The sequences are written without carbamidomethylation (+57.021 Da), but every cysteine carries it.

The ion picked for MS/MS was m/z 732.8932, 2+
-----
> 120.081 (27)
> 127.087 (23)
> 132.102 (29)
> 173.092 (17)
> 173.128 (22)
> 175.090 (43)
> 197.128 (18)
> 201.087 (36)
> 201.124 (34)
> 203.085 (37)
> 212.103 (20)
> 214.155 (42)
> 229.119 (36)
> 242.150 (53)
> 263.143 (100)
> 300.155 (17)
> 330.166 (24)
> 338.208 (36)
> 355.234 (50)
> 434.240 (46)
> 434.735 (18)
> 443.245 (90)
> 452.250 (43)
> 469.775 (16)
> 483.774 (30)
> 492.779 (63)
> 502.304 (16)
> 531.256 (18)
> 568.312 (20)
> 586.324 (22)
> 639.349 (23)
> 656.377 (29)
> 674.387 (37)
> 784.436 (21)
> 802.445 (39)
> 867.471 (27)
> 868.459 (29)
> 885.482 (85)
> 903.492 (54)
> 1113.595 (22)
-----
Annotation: 132.102 y1 +I, 263.143 y2 +M, 242.150 b2 +QL, 355.234 b3 +I, 502.304 b4 +F, 674.387 b6 +TA, 802.445 b7 +Q, 903.492 b8 +T, 338.208 b3-17, 586.324 b5-17, 656.377 b6-18, 784.436 b7-18, 885.482 b8-18, 1113.595 b10-18, 214.155 a2, 173.092 int(TA), 173.128 int(TV-28), 175.090 int(AM-28), 201.087 int(EA), 201.124 int(TV), 203.085 int(AM), 229.119 int(VE), 300.155 int(VEA), 330.166 int(TVE), 120.081 imm. F
Best match: QLIFTAQTVEAMI
Match confidence: confident, 99%
Modified residues: none
Precursor mass error: +1.7 ppm
Share of listed intensity explained: 66%
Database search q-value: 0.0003
Neutral mass: 1463.772 Da

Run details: The enzyme used for digestion was trypsin. Instrument: Orbitrap Exploris 480, HCD.